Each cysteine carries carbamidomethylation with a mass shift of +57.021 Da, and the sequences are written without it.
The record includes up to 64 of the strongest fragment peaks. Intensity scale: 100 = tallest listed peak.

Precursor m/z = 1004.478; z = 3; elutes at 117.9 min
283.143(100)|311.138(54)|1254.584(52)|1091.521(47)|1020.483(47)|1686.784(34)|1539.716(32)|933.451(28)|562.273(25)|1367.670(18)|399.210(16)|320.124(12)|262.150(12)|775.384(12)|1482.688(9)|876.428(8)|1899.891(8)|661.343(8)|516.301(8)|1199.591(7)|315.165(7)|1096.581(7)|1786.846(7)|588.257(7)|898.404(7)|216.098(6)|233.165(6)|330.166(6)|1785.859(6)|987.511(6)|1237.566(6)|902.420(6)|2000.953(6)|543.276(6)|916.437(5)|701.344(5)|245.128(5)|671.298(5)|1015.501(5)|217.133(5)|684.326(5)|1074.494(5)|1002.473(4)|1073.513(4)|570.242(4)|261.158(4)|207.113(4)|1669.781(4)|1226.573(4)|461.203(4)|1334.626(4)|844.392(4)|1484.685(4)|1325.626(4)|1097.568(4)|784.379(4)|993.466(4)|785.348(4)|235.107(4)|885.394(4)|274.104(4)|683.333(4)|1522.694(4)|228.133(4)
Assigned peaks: 262.150 [y2 +SR], 399.210 [y3 +H], 562.273 [y4 +Y], 661.343 [y5 +V], 775.384 [y6 +N], 876.428 [y7 +T], 933.451 [y8 +G], 1020.483 [y9 +S], 1091.521 [y10 +A], 1254.584 [y11 +Y], 1367.670 [y12 +I], 1482.688 [y13 +D], 1539.716 [y14 +G], 1686.784 [y15 +F], 1785.859 [y16 +V], 1899.891 [y17 +N], 2000.953 [y18 +T], 1237.566 [y23++], 311.138 [b2 +YF], 1226.573 [b12], 1325.626 [b13 +V], 245.128 [y2-NH3], 916.437 [y8-NH3], 1002.473 [y9-H2O], 1073.513 [y10-H2O], 1074.494 [y10-NH3], 1522.694 [y14-NH3], 993.466 [b10-H2O], 283.143 [a2], 207.113 [internal-YA-CO], 216.098 [internal-TN], 228.133 [internal-LGG], 233.165 [internal-FL-CO], 235.107 [internal-YA], 261.158 [internal-FL], 274.104 [internal-SAD], 315.165 [internal-TNV], 320.124 [internal-FGD], 330.166 [internal-DLT]
Possible sequences:
#1 YFLGGSSADLTNVFGDIYASGTNVYHSR, 0.99
Theoretical neutral mass: 3010.4097 Da
Backbone bonds with an ion: 19 of 27
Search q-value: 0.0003
Observed mass: 3010.412 Da

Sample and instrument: Sample conditions: organism: human gut metagenome; material: feces. Protease used: trypsin. The instrument used was Q Exactive HF.